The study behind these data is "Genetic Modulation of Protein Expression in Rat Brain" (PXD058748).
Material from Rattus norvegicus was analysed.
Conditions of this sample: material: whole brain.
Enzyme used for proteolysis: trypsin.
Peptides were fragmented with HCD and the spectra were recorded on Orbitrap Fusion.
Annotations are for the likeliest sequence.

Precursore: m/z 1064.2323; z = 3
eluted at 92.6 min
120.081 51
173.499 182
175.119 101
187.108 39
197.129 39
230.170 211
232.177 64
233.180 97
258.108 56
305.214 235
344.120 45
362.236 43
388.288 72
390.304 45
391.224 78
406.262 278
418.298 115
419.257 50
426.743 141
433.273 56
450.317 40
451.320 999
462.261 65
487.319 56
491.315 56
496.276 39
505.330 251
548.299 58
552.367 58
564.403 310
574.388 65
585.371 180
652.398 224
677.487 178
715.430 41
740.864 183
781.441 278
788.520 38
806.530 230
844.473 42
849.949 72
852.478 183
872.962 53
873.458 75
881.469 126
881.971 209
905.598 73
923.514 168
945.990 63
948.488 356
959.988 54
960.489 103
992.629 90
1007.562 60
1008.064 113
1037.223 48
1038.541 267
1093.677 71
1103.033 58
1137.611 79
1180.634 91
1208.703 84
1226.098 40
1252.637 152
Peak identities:
| m/z | ion |
|---|---|
| 120.08 | imm(F) |
| 187.11 | internal SV |
| 258.11 | internal AAD |
| 305.21 | tag ion |
| 344.12 | internal DGNG |
| 406.26 | b1 |
| 451.32 | y1 |
| 487.32 | b2-18 |
| 505.33 | b2 |
| 564.40 | y2 |
| 652.40 | b3 |
| 677.49 | y3 |
| 781.44 | b4 |
| 788.52 | y4-18 |
| 806.53 | y4 |
| 852.48 | b5 |
| 905.60 | y5 |
| 923.51 | b6 |
| 992.63 | y6 |
| 1038.54 | b7 |
| 1093.68 | y7 |
| 1137.61 | b8 |
| 1208.70 | y8 |
| 1252.64 | b9 |
Proposed sequence: [+304.2071]-TVFEAADVDGNGIM[+15.9949]LEDTSVELIK[+304.2071] (90%)
Elemental formula: C127[13C]14H230N28[15N]4O48S
Mass error: +4.3 ppm
Cleavages seen: 17 of 23
Protein match: Inactive phospholipase C-like protein 1 (Plcl1, Q62688)
Protein's organism: Rattus norvegicus
Observed mass: 3189.675 Da
Stretches of unproven order: G10-E16